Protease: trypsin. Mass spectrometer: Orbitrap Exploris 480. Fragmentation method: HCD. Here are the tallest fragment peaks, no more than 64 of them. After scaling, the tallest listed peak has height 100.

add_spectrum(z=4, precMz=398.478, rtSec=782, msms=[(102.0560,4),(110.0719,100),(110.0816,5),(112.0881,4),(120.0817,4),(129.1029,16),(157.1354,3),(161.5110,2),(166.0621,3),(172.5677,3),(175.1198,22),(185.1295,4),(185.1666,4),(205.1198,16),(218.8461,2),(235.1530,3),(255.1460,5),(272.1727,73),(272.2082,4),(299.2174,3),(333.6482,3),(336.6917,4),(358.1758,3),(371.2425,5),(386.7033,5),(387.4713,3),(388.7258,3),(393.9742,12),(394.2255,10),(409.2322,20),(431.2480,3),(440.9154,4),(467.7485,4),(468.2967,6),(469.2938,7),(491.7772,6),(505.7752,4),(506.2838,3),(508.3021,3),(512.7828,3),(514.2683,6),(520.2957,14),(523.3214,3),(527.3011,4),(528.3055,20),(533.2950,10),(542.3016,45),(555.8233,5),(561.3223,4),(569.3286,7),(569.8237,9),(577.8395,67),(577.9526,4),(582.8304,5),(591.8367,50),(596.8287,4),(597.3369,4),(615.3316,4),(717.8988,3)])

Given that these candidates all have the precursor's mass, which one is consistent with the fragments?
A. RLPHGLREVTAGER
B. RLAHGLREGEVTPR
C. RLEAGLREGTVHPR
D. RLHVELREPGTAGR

Select C (RLEAGLREGTVHPR). b and y ions matched in the spectrum: 3 for A, 3 for B, 11 for C and 2 for D.

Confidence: 99%
Assignments: {"imm. E": 102.0560, "imm. H": 110.0719, "imm. R-NH3": 112.0881, "y1": 175.1198, "y3++": 205.1198, "y2-NH3": 255.1460, "y2": 272.1727, "a3": 371.2425, "parent-H2O++++": 393.9742, "parent-NH3++++": 394.2255, "y3": 409.2322, "y8-NH3++": 467.7485, "b9++": 491.7772, "y4": 508.3021, "b5": 527.3011, "b10-H2O++": 533.2950, "b10++": 542.3016, "b11-H2O++": 582.8304, "b11++": 591.8367, "y11++": 596.8287, "y13++": 717.8988}